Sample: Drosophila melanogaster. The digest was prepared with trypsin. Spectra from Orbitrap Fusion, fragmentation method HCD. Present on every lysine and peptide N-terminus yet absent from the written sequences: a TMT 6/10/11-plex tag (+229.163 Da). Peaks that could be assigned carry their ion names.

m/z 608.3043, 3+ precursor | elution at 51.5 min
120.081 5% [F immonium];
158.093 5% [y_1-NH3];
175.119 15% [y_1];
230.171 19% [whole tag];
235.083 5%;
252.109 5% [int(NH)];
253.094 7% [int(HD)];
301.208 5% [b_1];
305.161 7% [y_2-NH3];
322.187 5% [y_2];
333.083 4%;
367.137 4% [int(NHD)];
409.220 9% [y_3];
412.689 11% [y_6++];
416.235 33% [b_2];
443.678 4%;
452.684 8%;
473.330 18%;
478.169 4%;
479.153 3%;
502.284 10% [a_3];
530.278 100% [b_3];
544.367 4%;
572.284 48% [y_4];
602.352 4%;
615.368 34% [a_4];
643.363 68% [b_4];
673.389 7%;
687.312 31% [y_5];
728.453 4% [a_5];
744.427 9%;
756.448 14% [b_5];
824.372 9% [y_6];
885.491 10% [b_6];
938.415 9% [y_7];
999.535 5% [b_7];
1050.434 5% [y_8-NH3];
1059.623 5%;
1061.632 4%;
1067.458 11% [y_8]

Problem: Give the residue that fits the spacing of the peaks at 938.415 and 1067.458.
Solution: The gap comes to 129.043. The residue that fits is glutamate (E), residue mass 129.043.

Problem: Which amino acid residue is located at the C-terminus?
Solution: R, arginine.

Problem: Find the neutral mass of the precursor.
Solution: 1821.891 Da, where the mass equals 3 times (m/z − 1.00728).

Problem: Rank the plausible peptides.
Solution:
- ADNLIENHDYSFR, very strong

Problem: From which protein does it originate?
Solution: Bent, isoform F (bt, D1YSG0), residues 5430 to 5442.

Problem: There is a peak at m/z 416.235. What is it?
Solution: The ion b_2 accounts for m/z 416.235: the first 2 residues (AD), charge 1+.

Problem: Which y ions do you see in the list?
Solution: y1, y2, y3, y4, y5, y6, y7 and y8.

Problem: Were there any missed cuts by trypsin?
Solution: None.